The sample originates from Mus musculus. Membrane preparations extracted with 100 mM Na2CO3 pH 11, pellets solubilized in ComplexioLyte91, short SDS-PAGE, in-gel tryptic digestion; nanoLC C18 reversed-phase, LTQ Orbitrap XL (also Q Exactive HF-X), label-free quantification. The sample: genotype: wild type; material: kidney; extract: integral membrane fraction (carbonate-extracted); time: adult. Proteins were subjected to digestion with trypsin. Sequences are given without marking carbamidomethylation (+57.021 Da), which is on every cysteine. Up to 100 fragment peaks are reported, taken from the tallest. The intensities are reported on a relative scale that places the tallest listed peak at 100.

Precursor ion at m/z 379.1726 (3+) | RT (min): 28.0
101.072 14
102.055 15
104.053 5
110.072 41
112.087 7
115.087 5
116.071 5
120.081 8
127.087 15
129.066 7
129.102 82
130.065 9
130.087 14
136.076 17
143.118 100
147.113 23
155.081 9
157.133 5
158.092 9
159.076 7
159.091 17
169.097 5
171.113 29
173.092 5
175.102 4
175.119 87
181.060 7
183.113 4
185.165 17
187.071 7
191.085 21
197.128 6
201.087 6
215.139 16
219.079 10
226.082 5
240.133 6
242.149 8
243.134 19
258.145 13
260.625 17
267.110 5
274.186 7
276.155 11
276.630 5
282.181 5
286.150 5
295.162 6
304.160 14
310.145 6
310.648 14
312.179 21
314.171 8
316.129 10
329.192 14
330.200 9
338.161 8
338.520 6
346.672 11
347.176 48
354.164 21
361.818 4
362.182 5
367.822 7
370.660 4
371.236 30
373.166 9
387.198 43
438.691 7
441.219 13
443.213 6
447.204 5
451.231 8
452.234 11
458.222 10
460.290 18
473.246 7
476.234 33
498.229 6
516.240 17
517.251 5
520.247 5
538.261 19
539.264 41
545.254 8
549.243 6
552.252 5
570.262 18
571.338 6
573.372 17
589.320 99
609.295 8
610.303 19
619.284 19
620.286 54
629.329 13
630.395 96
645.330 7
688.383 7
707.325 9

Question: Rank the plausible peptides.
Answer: QNWHEEHR, secure

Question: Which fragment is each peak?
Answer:
  175.119 y1 +R
  312.179 y2 +H
  441.219 y3 +E
  570.262 y4 +E
  707.325 y5 +H
  354.164 y5(2+)
  447.204 y6(2+) +W
  158.092 y1-NH3
  552.252 y4-H2O
  276.630 y4-H2O(2+)
  438.691 y6-NH3(2+)
  226.082 b2-NH3
  101.072 a1
  373.166 precursor-H2O(3+)
  102.055 Imm-E
  110.072 Imm-H
  112.087 Imm-R-NH3
  159.091 Imm-W

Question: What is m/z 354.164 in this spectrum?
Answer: The ion y5(2+) gives the peak at m/z 354.164; it corresponds to the last 5 residues (HEEHR), charge 2+.